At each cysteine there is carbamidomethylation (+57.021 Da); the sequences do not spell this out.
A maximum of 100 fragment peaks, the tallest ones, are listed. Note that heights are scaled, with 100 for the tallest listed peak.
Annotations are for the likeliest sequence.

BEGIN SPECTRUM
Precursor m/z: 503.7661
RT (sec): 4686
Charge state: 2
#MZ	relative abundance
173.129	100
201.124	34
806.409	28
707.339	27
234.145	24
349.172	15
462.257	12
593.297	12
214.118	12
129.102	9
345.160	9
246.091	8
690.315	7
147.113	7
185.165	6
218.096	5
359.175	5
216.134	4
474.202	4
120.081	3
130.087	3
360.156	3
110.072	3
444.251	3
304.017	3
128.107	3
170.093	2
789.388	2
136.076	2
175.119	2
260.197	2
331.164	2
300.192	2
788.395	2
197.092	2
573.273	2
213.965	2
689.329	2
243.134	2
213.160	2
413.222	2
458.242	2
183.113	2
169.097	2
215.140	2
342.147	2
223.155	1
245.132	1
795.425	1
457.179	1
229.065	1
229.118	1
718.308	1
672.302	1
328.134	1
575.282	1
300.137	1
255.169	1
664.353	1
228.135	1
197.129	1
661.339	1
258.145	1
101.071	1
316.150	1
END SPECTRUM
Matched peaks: y1 = 147.113; y2 = 234.145; y3 = 349.172; y4 = 462.257; y5 = 593.297; y6 = 707.339; y7 = 806.409; b2 = 201.124; b3 = 300.192; y1-H2O = 129.102; y1-NH3 = 130.087; y2-H2O = 216.134; y3-H2O = 331.164; y5-H2O = 575.282; y6-H2O = 689.329; y6-NH3 = 690.315; y7-H2O = 788.395; y7-NH3 = 789.388; b2-H2O = 183.113; a2 = 173.129; int(LV-CO) = 185.165; int(LV) = 213.160; int(VN) = 214.118; int(NM-CO) = 218.096; int(LD) = 229.118; int(ML) = 245.132; int(NM) = 246.091; int(LDS) = 316.150; int(VNM) = 345.160; int(NML) = 359.175; int(LVNM) = 458.242; int(NMLD) = 474.202
Assignment: SLVNMLDSK - almost certain
PTMs: none
Formula: C42H75N11O15S
Matched intensity: 86%
Cleavages seen: 7 of 8
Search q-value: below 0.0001
From protein: DUF262 domain-containing protein (HCBAA847_0288, A0AAI8ML04)
Protein positions: 84-92
Protein's organism: Helicobacter cinaedi
Neutral mass: 1005.518 Da
Stretches of unproven order: S1-L2

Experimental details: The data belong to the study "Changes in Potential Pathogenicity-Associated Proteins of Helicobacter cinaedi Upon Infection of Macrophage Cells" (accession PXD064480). The sample was prepared from Helicobacter cinaedi CCUG 18818 = ATCC BAA-847. Conditions of this sample: strain: ATCC BAA-847. Proteins were subjected to digestion with trypsin. What were the spectra measured on? Q Exactive HF.